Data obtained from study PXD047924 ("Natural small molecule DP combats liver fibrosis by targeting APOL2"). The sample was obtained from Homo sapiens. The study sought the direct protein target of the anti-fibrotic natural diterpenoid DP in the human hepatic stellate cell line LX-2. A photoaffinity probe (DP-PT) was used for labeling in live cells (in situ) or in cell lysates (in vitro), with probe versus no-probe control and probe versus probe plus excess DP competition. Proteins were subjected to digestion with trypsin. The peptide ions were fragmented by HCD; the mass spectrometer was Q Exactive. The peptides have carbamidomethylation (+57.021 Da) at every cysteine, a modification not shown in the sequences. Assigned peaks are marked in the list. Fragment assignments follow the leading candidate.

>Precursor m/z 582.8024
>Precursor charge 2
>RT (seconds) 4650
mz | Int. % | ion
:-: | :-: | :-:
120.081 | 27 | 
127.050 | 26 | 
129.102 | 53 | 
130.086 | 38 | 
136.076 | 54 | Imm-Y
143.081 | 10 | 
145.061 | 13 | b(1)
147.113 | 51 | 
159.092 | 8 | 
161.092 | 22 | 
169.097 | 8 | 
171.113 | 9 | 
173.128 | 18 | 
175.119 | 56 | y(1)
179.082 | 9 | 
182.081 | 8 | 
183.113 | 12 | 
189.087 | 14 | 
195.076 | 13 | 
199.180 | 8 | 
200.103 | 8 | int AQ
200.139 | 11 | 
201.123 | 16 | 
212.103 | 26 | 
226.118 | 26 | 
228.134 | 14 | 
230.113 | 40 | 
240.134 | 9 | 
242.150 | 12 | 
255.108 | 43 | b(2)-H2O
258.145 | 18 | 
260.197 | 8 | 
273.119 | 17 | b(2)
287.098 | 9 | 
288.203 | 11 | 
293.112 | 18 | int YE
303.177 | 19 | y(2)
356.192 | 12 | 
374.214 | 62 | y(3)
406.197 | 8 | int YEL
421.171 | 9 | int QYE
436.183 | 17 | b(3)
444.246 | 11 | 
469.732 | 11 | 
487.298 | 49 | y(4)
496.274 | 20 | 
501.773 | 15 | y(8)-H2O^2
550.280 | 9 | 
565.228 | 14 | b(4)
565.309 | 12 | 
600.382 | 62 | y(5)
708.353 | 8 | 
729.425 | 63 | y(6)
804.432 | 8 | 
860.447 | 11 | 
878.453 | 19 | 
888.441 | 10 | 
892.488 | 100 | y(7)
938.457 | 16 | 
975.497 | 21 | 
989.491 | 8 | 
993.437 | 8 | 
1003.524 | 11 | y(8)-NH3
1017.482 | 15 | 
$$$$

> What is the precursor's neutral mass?
A neutral mass of 1163.590 Da follows from (m/z − 1.00728) × 2.

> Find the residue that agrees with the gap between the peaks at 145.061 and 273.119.
The match is glutamine (Q): gap 128.058, residue mass 128.059.

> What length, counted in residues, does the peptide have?
9 residues.

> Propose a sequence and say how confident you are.
(carb)-TQYELIAQR - probable

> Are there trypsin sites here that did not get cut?
None.

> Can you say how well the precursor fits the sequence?
Theoretical m/z 582.8040; mass error -2.8 ppm.

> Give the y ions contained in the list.
y1, y2, y3, y4, y5, y6 and y7.

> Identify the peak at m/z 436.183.
You are looking at b(3) at m/z 436.183, which corresponds to the first 3 residues (TQY), charge 1+.